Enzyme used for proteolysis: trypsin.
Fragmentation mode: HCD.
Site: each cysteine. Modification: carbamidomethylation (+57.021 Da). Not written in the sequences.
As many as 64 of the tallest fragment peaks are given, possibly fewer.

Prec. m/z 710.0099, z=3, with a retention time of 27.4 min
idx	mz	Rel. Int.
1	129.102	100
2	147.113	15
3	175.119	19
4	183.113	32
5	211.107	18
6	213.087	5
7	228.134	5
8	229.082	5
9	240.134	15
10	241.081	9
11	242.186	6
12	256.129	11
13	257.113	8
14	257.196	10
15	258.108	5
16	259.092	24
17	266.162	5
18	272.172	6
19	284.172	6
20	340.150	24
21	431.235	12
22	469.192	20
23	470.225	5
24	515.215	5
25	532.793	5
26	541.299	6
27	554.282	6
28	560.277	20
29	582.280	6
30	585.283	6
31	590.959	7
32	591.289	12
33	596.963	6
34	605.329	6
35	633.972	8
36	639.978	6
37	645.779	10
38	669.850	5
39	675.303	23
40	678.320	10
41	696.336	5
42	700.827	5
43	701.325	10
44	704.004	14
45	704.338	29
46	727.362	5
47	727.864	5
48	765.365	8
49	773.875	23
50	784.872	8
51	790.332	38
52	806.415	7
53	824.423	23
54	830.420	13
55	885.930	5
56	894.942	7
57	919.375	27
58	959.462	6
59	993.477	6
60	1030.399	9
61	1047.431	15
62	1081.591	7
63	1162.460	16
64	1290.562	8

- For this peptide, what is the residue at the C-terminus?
  Arginine, i.e. R.

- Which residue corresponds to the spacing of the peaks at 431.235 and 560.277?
  Difference 129.042, in line with glutamate (E) (residue mass 129.043).

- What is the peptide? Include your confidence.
  1. [-17.0265]-QVEELKKKDQEDDEQQR (very strong)

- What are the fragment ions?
    175.119 y1
  183.113 a2
  211.107 b2
  241.081 int EE-H2O
  242.186 int LK
  257.196 int KK
  258.108 int QE
  259.092 int EE
  340.150 b3
  431.235 y3
  469.192 b4
  515.215 y8-H2O^2
  541.299 b9^2
  554.282 a5
  560.277 y4
  582.280 b5
  596.963 y14^3
  605.329 b10^2
  639.978 y15^3
  645.779 y10^2
  669.850 b11^2
  675.303 y5
  700.827 y11-H2O^2
  704.004 parent-H2O^3
  704.338 parent-NH3^3
  727.362 b12^2
  727.864 b12^2 iso1
  765.365 y12-NH3^2
  773.875 y12^2
  784.872 b13^2
  790.332 y6
  830.420 y13^2
  885.930 y14-H2O^2
  894.942 y14^2
  919.375 y7
  959.462 y15^2
  1030.399 y8-NH3
  1047.431 y8
  1081.591 b9
  1162.460 y9
  1290.562 y10